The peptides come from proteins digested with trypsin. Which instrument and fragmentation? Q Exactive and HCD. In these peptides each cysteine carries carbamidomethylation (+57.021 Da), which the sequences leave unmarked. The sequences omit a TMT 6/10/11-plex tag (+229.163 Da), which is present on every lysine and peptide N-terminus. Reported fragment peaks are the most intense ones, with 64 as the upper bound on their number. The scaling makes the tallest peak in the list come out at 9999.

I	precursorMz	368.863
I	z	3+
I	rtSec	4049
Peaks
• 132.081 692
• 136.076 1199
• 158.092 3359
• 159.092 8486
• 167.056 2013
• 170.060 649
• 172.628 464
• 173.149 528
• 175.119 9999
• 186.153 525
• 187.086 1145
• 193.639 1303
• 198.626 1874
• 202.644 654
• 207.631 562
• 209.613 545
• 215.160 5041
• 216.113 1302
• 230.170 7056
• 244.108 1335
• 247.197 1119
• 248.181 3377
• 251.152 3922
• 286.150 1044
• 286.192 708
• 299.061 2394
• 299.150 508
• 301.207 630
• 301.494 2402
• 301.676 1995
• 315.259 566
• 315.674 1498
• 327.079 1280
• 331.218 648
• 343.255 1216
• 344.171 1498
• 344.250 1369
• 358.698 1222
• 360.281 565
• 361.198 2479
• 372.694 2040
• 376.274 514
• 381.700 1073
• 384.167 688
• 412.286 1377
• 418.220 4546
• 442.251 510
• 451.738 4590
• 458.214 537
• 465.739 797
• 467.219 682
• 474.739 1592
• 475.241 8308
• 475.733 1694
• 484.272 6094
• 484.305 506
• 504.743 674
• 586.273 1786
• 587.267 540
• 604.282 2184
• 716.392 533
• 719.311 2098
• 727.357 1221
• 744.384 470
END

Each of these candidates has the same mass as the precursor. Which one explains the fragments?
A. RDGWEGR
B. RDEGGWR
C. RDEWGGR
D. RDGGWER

Pick B, RDEGGWR. Matching the b and y ions to the spectrum gives 6 for A, 13 for B, 8 for C and 6 for D.

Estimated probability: 0.99
Annotated peaks: 158.092 y1-NH3; 159.092 W immonium; 175.119 y1; 193.639 b1²⁺; 209.613 y3²⁺; 216.113 int(GW-CO); 230.170 intact tag; 244.108 int(GW); 251.152 b2²⁺; 315.674 b3²⁺; 344.171 y2-NH3; 361.198 y2; 372.694 b5²⁺; 418.220 y3; 458.214 y4-NH3; 465.739 b6²⁺; 475.241 y4; 484.272 b2-NH3; 586.273 y5-H2O; 604.282 y5; 716.392 a5; 719.311 y6; 727.357 b5-NH3; 744.384 b5